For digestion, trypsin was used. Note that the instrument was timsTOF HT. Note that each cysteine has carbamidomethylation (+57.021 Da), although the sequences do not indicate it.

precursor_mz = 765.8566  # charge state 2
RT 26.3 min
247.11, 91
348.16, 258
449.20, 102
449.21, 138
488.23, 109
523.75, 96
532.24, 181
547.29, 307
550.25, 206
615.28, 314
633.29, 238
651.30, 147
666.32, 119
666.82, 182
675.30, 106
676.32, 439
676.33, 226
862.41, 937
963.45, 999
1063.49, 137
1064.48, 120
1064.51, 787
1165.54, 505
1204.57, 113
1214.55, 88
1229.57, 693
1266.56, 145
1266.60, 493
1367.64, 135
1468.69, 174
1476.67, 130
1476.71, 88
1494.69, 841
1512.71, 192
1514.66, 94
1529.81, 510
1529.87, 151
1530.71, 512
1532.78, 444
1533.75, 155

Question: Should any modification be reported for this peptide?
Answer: No modifications to list.

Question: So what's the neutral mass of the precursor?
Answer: In daltons, 1529.699, from (m/z − 1.00728) × 2.

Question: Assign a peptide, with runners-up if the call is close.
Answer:
- YTTTTTWENNATK | 0.99

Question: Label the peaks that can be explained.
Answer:
  547.29 y5
  676.32 y6
  862.41 y7
  963.45 y8
  1064.51 y9
  1165.54 y10
  1266.60 y11
  1367.64 y12
  523.75 y9-18^2
  247.11 b2-18
  348.16 b3-18
  449.20 b4-18
  550.25 b5-18
  651.30 b6-18
  1530.71 precursor

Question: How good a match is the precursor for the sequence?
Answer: The calculated value is m/z 765.8572, and the resulting error is -0.8 ppm.